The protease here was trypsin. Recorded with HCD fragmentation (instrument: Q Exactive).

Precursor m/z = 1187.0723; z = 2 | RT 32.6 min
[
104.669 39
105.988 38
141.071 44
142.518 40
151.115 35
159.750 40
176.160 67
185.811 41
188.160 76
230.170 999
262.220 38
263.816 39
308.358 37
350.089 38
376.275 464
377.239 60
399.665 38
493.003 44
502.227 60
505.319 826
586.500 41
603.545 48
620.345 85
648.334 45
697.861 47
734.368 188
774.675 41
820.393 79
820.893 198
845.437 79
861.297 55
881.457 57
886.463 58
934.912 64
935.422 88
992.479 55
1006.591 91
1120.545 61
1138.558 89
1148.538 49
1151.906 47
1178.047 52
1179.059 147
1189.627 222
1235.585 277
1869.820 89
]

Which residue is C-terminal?
Lysine, symbol K.

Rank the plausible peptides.
(tmt)-FQNDRTEDEQFNDEK(tmt)
Estimated probability: 0.99

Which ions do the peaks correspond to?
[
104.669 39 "n/a"
105.988 38 "n/a"
141.071 44 "n/a"
142.518 40 "n/a"
151.115 35 "n/a"
159.750 40 "n/a"
176.160 67 "n/a"
185.811 41 "n/a"
188.160 76 "n/a"
230.170 999 "cleaved tag"
262.220 38 "n/a"
263.816 39 "n/a"
308.358 37 "n/a"
350.089 38 "n/a"
376.275 464 "y1+"
377.239 60 "b1+"
399.665 38 "n/a"
493.003 44 "n/a"
502.227 60 "int. DRTE"
505.319 826 "y2+"
586.500 41 "n/a"
603.545 48 "n/a"
620.345 85 "y3+"
648.334 45 "n/a"
697.861 47 "n/a"
734.368 188 "b4+"
774.675 41 "n/a"
820.393 79 "n/a"
820.893 198 "n/a"
845.437 79 "n/a"
861.297 55 "n/a"
881.457 57 "y5+"
886.463 58 "n/a"
934.912 64 "b13++"
935.422 88 "n/a"
992.479 55 "n/a"
1006.591 91 "n/a"
1120.545 61 "n/a"
1138.558 89 "y7+"
1148.538 49 "n/a"
1151.906 47 "n/a"
1178.047 52 "n/a"
1179.059 147 "n/a"
1189.627 222 "n/a"
1235.585 277 "b8+"
1869.820 89 "n/a"
]